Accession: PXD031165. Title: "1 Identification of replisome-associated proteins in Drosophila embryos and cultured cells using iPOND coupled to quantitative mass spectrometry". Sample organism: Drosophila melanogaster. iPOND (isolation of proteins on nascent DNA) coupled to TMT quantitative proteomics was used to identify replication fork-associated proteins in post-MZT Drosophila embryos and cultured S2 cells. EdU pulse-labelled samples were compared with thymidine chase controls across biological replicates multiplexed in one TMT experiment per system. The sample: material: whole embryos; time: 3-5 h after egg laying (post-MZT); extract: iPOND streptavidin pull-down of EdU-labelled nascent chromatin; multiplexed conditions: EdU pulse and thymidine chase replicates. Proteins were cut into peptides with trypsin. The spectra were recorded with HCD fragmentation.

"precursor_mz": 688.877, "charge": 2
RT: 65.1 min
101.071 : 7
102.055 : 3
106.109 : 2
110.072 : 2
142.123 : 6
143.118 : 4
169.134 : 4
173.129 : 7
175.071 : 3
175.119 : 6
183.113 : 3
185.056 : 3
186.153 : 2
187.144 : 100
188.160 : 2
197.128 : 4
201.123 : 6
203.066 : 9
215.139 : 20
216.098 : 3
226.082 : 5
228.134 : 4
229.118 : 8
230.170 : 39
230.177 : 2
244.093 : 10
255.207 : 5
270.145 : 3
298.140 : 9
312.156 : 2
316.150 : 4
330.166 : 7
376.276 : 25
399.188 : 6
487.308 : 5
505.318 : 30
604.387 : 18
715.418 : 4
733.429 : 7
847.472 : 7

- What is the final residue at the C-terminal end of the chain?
  K = lysine.

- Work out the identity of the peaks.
  376.276: y1 +K(+229.16)
505.318: y2 +E
604.387: y3 +V
733.429: y4 +E
847.472: y5 +N
215.139: b2 +TI
330.166: b3 +D
487.308: y2-H2O
715.418: y4-H2O
197.128: b2-H2O
312.156: b3-H2O
399.188: b4-H2O
187.144: a2
173.129: internal SL-CO
175.071: internal DS-CO
183.113: internal SL-H2O
185.056: internal DS-H2O
201.123: internal SL
203.066: internal DS
216.098: internal NE-CO
226.082: internal NE-H2O
228.134: internal LN
229.118: internal ID
244.093: internal NE
298.140: internal IDS-H2O
316.150: internal IDS
102.055: imm(E)
230.170: intact tag

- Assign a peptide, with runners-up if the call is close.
  TIDSLNEVEK(+229.16) (confidence 99%)

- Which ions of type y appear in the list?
  y1, y2, y3, y4 and y5.

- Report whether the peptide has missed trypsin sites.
  Missed sites: 0.

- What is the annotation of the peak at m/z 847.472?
  What appears at m/z 847.472 is y5, namely the last 5 residues (NEVEK), charge 1+.

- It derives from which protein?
  26S proteasome non-ATPase regulatory subunit 1 (Rpn2, Q9V3P6), residues 322 to 331.